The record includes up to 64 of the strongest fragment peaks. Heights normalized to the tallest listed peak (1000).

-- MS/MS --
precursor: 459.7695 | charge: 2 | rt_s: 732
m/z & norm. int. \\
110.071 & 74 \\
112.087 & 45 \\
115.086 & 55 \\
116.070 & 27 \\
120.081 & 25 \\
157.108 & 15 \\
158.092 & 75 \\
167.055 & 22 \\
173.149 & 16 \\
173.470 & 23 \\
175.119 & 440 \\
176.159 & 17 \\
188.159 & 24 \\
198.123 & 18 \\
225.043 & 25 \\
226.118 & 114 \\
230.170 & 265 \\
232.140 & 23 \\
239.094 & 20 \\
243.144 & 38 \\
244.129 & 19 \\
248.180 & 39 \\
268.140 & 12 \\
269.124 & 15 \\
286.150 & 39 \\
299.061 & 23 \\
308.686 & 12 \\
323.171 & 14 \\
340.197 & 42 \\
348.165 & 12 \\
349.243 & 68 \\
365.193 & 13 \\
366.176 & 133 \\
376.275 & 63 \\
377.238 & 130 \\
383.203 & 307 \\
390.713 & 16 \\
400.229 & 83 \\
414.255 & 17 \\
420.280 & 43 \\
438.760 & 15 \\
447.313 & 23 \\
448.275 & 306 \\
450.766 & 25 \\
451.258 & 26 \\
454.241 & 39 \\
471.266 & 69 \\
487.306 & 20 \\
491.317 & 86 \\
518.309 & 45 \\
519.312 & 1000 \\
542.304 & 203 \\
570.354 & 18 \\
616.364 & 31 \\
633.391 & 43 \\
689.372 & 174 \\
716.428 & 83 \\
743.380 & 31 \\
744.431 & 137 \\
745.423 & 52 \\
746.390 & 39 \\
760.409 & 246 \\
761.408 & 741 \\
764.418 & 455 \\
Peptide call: (tmt)-AMALAGR
Match confidence: 90%
Chemical formula: C36[13C]4H72N11[15N]O10S | Explained intensity: 19% | Cleavages seen: 4 of 6 | From protein: UDP-N-acetylglucosamine transporter-like protein (CTHT_0003210, G0RZJ8) | Organism: Chaetomium thermophilum
Fragment assignments: 112.087 -> R-NH3 immonium | 157.108 -> y1-H2O | 158.092 -> y1-NH3 | 175.119 -> y1 | 230.170 -> cleaved tag | 232.140 -> y2 | 286.150 -> y3-NH3 | 450.766 -> p-H2O++ | 451.258 -> p-NH3++ | 487.306 -> y5 | 616.364 -> b4 | 716.428 -> a6 | 744.431 -> b6

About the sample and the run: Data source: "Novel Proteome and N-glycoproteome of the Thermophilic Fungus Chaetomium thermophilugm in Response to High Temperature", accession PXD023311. Material from Thermochaetoides thermophila was analysed. Sample details: strain: CGMCC 3.17990; material: mycelium; medium: CCM medium; time: 3 days growth; temperature: 30, 50 and 55 °C mixed in one TMT set; fraction: 5. Proteins were subjected to digestion with trypsin. The fragmentation method was HCD, and the measurements were made on Q Exactive Plus.